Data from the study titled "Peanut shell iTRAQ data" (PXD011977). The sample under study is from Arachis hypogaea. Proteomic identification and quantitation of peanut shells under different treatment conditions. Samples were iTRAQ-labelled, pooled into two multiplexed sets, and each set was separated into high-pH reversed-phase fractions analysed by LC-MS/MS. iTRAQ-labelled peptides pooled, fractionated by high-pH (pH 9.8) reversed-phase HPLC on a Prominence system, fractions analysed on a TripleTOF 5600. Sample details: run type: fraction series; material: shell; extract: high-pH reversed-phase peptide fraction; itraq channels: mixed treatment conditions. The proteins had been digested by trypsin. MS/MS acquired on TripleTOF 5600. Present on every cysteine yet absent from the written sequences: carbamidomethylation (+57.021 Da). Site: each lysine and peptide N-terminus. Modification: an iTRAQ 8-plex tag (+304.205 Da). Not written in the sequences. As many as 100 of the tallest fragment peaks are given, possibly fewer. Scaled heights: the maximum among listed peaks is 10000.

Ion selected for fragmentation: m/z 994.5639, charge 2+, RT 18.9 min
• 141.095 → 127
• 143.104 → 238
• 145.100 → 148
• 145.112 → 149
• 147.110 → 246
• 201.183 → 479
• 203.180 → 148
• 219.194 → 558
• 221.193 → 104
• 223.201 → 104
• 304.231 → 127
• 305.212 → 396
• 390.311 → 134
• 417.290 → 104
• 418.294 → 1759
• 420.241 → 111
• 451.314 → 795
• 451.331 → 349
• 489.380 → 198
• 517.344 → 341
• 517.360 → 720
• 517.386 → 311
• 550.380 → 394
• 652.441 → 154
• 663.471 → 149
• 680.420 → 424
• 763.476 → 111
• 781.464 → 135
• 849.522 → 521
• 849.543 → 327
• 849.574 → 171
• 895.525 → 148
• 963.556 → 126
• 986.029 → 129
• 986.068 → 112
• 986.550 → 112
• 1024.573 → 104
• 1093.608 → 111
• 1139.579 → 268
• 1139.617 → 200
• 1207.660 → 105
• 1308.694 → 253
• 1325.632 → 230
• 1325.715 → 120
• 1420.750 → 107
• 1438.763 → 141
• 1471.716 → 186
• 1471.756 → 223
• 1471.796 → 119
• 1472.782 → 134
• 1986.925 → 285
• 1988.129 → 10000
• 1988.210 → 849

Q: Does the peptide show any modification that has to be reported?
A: Yes, list deamidation on N7.

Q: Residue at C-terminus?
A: K = lysine.

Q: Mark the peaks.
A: y1 +K 451.314 | y2 +V 550.380 | y3 +I 663.471 | y5 +GE 849.543 | y7 +EN[+0.9840] 1093.608 | y8 +N 1207.660 | y9 +T 1308.694 | y10 +Y 1471.756 | b1 +L 418.294 | b2 +V 517.360 | b3 +Y 680.420 | b4 +T 781.464 | b5 +N 895.525 | b6 +E 1024.573 | b7 +N[+0.9840] 1139.579 | b9 +GE 1325.632 | b10 +I 1438.763 | b4-18 763.476 | b10-18 1420.750 | a3 652.441 | p-17^2 986.068 | intact tag 305.212

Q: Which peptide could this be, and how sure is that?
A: LVYTNEN[+0.9840]GEIVK
How sure: highly likely, 95%
Runners-up: nothing close

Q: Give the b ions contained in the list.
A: b1, b2, b3, b4, b5, b6, b7, b9 and b10.

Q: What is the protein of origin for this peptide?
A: Ferredoxin--NADP reductase, chloroplastic (Ahy_A01g003976, A0A445EUV7), residues 167 to 178 (other genes whose proteins hold it: 1).